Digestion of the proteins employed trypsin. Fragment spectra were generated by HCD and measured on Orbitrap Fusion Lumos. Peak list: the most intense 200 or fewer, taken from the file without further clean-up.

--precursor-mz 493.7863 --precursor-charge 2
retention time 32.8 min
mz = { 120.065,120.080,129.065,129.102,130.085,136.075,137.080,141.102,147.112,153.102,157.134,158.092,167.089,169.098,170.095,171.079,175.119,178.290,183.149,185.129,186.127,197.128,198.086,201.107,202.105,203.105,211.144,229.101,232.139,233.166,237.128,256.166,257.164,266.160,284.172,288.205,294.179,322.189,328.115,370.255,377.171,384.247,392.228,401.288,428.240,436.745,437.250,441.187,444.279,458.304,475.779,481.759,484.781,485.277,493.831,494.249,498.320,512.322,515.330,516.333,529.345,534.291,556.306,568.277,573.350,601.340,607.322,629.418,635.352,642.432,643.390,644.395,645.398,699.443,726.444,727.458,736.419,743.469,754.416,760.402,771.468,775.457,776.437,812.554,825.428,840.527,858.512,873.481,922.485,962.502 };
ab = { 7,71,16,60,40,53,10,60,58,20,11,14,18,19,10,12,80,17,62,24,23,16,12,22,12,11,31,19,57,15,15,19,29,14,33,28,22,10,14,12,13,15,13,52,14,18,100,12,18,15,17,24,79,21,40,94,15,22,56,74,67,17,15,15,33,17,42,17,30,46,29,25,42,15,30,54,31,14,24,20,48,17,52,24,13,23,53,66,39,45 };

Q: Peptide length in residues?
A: Residue count: 8.

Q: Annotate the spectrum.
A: y1 +R at 175.119, y2 +L at 288.205, y3 +L at 401.288, y4 +Q at 529.345, y5 +L at 642.432, y6 +E at 771.468, y7 +S at 858.512, y1-NH3 at 158.092, y4-NH3 at 512.322, b2-H2O at 198.086, b3-NH3 at 328.115, b5-H2O at 568.277, p-H2O 2+ at 484.781

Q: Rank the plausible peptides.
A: QSELQLLR (prob. 0.99)